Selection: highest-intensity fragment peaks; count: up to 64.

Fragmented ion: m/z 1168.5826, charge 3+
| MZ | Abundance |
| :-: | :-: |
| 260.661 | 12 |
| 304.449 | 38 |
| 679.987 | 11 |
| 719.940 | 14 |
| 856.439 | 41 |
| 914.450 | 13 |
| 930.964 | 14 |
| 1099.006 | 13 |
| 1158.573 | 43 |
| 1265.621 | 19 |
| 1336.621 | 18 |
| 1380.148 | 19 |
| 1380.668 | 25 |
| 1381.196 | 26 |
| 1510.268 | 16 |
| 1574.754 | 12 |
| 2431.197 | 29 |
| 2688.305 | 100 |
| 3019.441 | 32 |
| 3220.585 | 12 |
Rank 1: NNQQFLAGTVDTQFIDENPELFQLRPAQNR, probability 60%
Observed mass: 3502.726 Da
What each peak is: 2688.305 y23, 1158.573 y19++, 856.439 y14++, 3019.441 y26, 2431.197 y20, 1265.621 y21++, 1510.268 y26++

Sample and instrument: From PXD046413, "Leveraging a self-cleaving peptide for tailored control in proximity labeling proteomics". The sample was obtained from Homo sapiens. The sample: material: cells; extract: streptavidin pull-down of biotinylated proteins. Peptides were generated by digestion with trypsin. Note that the instrument was Q Exactive HF. Peaks come from MaxQuant's processed lists, in which most multiply charged fragments are given as 1+.